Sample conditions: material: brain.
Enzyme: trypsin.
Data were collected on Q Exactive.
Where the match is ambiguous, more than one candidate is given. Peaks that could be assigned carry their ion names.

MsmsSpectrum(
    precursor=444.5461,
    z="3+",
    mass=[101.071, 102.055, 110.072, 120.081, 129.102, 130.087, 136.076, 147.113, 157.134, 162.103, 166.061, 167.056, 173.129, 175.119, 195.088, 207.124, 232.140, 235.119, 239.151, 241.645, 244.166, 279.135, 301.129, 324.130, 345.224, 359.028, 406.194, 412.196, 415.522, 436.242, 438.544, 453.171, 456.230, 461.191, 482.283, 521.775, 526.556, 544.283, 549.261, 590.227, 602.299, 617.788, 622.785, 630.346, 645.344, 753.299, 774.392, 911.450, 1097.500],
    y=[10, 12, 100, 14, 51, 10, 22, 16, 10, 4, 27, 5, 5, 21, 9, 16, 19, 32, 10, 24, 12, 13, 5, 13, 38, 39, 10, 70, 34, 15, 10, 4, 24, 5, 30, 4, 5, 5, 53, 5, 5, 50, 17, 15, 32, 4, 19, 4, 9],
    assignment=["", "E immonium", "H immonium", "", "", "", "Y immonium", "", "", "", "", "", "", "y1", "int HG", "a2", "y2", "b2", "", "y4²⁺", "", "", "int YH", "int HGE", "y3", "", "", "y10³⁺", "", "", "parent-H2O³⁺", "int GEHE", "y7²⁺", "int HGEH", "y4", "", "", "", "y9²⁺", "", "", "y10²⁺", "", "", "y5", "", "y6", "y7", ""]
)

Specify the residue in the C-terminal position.
Arginine, written R.

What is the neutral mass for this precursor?
With 1.00728 as the proton mass, (m/z − 1.00728) × 3 = 1330.616 Da.

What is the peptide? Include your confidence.
PHGEHEYHLGR [confident, 99%]